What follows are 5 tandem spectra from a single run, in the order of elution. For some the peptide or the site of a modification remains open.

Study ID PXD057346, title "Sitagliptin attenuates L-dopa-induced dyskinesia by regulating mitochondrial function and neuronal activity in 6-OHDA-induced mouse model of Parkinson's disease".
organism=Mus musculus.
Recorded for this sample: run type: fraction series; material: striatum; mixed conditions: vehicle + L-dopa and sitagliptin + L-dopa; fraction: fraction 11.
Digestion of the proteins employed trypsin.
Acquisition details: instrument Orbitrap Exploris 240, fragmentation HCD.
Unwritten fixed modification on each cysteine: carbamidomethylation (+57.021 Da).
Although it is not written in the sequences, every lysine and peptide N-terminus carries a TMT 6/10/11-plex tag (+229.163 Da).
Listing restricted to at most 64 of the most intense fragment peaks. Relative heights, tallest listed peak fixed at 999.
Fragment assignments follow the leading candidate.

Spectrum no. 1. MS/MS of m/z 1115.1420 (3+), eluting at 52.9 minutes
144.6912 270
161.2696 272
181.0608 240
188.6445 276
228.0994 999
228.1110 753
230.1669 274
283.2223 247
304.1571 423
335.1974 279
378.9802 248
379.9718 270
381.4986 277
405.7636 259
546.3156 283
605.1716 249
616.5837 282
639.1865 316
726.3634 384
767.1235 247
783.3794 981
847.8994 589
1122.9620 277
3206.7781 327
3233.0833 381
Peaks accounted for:
304.1571 y2+
783.3794 b9++
847.8994 b10++
Likeliest peptide: KFVEEEDDDEEEEEENLDDQDER
Estimated confidence: low
Also possible: nothing close

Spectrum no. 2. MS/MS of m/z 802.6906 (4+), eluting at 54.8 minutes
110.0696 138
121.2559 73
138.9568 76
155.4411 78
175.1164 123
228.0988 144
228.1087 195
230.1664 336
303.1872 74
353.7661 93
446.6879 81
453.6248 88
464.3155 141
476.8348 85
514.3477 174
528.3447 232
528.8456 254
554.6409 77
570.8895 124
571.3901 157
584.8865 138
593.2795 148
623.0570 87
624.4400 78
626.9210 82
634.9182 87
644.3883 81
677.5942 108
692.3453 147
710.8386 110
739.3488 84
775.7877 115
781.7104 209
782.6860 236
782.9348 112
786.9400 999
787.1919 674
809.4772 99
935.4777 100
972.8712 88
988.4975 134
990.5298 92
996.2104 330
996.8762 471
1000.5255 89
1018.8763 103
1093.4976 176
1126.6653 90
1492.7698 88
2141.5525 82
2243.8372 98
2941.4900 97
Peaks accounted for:
175.1164 y1+
230.1664 tag ion
464.3155 b4++
528.3447 b5++
528.8456 b5++ isotope
584.8865 b6++
593.2795 y5+
692.3453 y6+
Likeliest peptide: IKINQIQM(+15.99)KETVEEQVSTTER
Estimated confidence: high
Also possible: nothing close
Calculated monoisotopic mass: 3206.7789 Da | Mass error: -14.2 ppm | Share of listed intensity explained: 18% | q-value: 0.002 | Protein match: Cullin-4A (Cul4a, Q3TCH7)

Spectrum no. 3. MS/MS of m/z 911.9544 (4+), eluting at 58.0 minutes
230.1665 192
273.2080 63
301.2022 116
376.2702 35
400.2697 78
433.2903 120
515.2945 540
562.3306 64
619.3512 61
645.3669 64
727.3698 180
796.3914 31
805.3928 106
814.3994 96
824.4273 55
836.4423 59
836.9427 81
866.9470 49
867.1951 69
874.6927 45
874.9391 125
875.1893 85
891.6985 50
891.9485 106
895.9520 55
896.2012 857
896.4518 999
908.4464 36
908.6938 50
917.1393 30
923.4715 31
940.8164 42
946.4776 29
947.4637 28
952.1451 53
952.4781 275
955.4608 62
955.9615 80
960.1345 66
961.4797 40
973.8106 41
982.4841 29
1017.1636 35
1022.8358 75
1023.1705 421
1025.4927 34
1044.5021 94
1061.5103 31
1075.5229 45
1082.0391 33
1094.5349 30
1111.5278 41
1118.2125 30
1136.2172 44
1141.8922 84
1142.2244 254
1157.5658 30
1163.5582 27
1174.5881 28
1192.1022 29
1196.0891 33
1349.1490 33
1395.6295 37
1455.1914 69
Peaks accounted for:
230.1665 tag ion
273.2080 a1+
301.2022 b1+
376.2702 y1+
400.2697 b2+
433.2903 y2+
515.2945 b3+
562.3306 y3+
645.3669 y4-CH4SO+
727.3698 b5+
796.3914 b6-H2O+
805.3928 y5-CH4SO+
814.3994 b6+
895.9520 parent-CH4SO++++
955.4608 b17++
955.9615 b17++ isotope
961.4797 y7-CH4SO+
982.4841 b8+
1075.5229 y8-CH4SO+
1094.5349 y17-H2O++
1111.5278 b9+
1174.5881 y9-CH4SO+
Likeliest peptide: AVDPDSPAEASGLRAQDRIVEVNGVCM(+15.99)EGK
Estimated confidence: high
Also possible: nothing close
Calculated monoisotopic mass: 3643.8340 Da | Mass error: -12.5 ppm | Share of listed intensity explained: 31% | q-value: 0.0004 | Protein match: Na(+)/H(+) exchange regulatory cofactor NHE-RF1 (Nherf1, P70441)

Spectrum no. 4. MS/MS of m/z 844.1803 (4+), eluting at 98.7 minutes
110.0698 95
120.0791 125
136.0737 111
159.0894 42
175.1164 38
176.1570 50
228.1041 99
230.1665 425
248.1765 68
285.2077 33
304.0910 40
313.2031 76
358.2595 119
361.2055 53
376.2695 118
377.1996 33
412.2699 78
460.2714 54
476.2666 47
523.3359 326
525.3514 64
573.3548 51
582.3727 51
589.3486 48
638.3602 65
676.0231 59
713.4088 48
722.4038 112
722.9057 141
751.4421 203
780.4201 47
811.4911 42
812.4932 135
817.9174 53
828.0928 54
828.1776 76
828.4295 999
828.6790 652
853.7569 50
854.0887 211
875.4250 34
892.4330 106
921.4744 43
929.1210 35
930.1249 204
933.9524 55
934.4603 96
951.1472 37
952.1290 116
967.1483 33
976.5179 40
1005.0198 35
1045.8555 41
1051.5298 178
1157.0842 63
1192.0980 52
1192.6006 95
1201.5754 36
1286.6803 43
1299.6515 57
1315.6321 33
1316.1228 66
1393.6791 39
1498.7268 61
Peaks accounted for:
120.0791 imm(F)
136.0737 imm(Y)
230.1665 tag ion
358.2595 y1-H2O+
361.2055 b1+
376.2695 y1+
460.2714 b2+
523.3359 y2+
573.3548 b3+
638.3602 y3+
713.4088 b5-CH4SO+
722.4038 y8++
722.9057 y8++ isotope
751.4421 y4+
828.0928 y17+++
828.1776 parent-CH4SO++++
892.4330 b6+
934.4603 y20+++
1192.0980 y16++
1192.6006 y16++ isotope
1498.7268 y22-NH3++
Likeliest peptide: MVIGM(+15.99)DVAASEFYRDGKYDLDFK
Estimated confidence: low
Also possible: M(+15.99)VIGMDVAASEFYRDGKYDLDFK [very low]
Protein match: Gamma-enolase (Eno2, P17183)

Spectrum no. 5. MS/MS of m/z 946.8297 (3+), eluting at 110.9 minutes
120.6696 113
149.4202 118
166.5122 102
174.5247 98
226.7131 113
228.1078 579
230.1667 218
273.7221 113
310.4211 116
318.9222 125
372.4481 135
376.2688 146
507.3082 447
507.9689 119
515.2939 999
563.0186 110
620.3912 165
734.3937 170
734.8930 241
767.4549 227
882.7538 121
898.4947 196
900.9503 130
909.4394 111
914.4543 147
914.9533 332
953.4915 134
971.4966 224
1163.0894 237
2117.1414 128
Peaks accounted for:
230.1667 tag ion
376.2688 y1+
507.3082 y2+
515.2939 b3+
620.3912 y3+
734.3937 b12++
734.8930 b12++ isotope
767.4549 y4+
898.4947 y5+
914.4543 b16++
914.9533 y15++
971.4966 y16++
Likeliest peptide: GLDPERIIGATDSSGELMFLMK
Estimated confidence: high
Also possible: nothing close
Calculated monoisotopic mass: 2837.5073 Da | Mass error: -14.1 ppm | Share of listed intensity explained: 57% | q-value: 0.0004 | Protein match: Chromobox protein homolog 3 (Cbx3, P23198)